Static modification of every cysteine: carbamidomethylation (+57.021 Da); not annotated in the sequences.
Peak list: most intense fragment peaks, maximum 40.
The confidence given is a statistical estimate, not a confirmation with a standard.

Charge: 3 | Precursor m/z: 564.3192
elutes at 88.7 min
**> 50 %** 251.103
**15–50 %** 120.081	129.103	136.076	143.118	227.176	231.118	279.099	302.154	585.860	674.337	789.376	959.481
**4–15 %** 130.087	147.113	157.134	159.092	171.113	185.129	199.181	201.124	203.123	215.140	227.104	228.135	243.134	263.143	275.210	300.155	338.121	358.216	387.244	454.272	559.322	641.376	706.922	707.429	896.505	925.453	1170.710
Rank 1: DYLEPETIKDLVKK (confidence 0.90)
Modified residues: none | Molecular formula: C77H127N17O25 | Calculated monoisotopic mass: 1689.9189 Da | Error: +10.0 ppm | Backbone bonds with an ion: 4 of 13 | Protein's organism: Nematostella vectensis | Order not fixed by the main ion series: D1-Y2, L3-E4, P5-V12
Marked peaks:
mz,ion
251.10,a2+
585.86,y10++
129.10,y1-H2O+
279.10,b2+
136.08,Y immonium
641.38,y11-H2O++
147.11,y1+
275.21,y2+
130.09,y1-NH3+
1170.71,y10+
707.43,y12++ isotope
706.92,y12++

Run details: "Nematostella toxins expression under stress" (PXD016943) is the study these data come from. Organism(s): Nematostella vectensis. The sample: material: whole polyps (3 females pooled); strain: North Carolina population; treatment: control (20 °C, normal conditions). The digesting enzyme was trypsin. Acquisition details: instrument Q Exactive, fragmentation HCD.